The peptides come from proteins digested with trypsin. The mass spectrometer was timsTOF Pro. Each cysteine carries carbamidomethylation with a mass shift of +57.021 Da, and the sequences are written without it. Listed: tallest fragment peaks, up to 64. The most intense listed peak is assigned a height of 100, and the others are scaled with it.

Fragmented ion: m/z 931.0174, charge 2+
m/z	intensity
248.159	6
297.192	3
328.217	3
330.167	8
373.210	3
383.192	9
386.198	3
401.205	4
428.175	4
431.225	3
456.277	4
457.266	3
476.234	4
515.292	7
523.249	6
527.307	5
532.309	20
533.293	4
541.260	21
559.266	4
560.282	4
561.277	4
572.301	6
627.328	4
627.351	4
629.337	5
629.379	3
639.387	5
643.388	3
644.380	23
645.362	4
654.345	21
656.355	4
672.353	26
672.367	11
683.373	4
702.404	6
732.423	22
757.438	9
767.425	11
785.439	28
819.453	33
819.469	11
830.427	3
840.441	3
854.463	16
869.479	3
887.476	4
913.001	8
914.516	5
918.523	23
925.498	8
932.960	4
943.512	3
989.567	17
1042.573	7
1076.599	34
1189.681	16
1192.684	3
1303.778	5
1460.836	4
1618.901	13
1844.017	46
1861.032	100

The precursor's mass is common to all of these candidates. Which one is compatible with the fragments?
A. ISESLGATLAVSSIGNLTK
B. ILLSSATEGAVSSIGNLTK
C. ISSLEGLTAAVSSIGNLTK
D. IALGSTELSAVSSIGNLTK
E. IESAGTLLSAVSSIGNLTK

E. The b and y ions that match come to 9 for A, 8 for B, 8 for C, 12 for D and 18 for E.

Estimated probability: 0.99
Marked peaks: 248.159 y2; 532.309 y5; 732.423 y7; 819.453 y8; 918.523 y9; 989.567 y10; 1076.599 y11; 1189.681 y12; 702.404 y14 2+; 1460.836 y15; 1618.901 y17; 330.167 b3; 401.205 b4; 559.266 b6; 672.353 b7; 785.439 b8; 943.512 b10; 1042.573 b11; 515.292 y5-NH3; 757.438 y16-H2O 2+; 383.192 b4-H2O; 541.260 b6-H2O; 654.345 b7-H2O; 767.425 b8-H2O; 854.463 b9-H2O; 925.498 b10-H2O; 373.210 a4; 1861.032 precursor